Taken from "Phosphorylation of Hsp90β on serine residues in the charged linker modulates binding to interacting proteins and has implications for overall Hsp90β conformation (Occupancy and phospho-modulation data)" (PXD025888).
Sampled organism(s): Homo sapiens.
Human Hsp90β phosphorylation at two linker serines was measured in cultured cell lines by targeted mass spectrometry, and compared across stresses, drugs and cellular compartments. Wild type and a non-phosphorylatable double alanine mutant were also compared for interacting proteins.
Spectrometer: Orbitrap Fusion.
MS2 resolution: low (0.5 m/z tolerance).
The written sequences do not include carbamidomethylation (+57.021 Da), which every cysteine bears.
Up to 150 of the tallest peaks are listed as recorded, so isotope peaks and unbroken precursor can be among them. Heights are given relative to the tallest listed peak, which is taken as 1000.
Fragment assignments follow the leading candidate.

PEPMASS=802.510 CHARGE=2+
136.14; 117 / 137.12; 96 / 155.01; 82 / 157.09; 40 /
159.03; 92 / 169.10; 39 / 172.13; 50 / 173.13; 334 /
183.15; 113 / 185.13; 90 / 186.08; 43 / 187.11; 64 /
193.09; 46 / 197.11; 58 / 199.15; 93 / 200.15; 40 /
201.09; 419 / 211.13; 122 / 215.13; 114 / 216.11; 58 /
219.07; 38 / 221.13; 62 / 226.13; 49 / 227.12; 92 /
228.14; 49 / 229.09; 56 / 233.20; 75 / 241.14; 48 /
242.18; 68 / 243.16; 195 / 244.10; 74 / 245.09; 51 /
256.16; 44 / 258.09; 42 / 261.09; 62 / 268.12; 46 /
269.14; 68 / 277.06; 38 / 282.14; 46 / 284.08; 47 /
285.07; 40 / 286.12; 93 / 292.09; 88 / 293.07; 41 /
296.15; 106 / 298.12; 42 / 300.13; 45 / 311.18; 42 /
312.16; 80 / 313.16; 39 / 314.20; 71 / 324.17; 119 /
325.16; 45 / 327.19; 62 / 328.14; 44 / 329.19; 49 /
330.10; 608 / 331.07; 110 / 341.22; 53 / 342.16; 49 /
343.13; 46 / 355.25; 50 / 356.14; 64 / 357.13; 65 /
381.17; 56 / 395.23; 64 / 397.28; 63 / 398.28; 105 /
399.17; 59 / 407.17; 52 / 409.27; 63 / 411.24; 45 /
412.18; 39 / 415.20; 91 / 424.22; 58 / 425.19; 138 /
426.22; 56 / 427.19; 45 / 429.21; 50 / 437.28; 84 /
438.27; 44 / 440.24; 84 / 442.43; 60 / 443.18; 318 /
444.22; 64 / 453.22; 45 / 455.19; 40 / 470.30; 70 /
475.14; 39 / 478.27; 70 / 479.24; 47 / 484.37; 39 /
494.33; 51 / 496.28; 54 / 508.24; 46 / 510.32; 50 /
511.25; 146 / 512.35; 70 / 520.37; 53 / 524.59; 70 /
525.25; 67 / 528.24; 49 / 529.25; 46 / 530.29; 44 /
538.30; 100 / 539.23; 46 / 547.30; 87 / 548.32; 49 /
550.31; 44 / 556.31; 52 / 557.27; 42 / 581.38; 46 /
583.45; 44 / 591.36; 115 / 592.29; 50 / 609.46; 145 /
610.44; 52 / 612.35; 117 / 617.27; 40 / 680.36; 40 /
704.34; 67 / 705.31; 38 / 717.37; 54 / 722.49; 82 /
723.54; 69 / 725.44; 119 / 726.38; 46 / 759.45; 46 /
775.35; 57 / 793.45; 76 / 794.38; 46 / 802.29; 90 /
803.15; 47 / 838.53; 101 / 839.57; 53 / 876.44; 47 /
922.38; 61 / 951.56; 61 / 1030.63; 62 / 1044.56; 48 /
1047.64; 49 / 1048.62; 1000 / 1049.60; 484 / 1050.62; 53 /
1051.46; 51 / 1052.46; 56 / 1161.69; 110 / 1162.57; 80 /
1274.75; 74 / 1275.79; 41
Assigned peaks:
m/z 155.01: y1
m/z 173.13: a2
m/z 183.15: b2-H2O
m/z 201.09: b2
m/z 256.16: y2
m/z 312.16: b3-H2O
m/z 327.19: y3
m/z 330.10: b3
m/z 415.20: a4
m/z 425.19: b4-H2O
m/z 440.24: y4
m/z 443.18: b4
m/z 444.22: b4 M+1
m/z 511.25: y5
m/z 528.24: a5
m/z 538.30: b5-H2O
m/z 539.23: b5-H2O M+1
m/z 556.31: b5
m/z 612.35: y6
m/z 725.44: y7
m/z 726.38: y7 M+1
m/z 838.53: y8
m/z 839.57: y8 M+1
m/z 951.56: y9
m/z 1030.63: y10-H2O
m/z 1048.62: y10
m/z 1049.60: y10 M+1
m/z 1161.69: y11
m/z 1162.57: y11 M+1
m/z 1274.75: y12
m/z 1275.79: y12 M+1
Leading candidate: SLELLPIILTALATK[Label:13C(6)15N(2)] 99%
Molecular formula: C69[13C]6H134N14[15N]2O21 | Matched intensity: 41% | Source protein: Fanconi anemia group I protein (FANCI, Q9NVI1) | Location: 126-140 | Residues the ladder does not order: S1-L2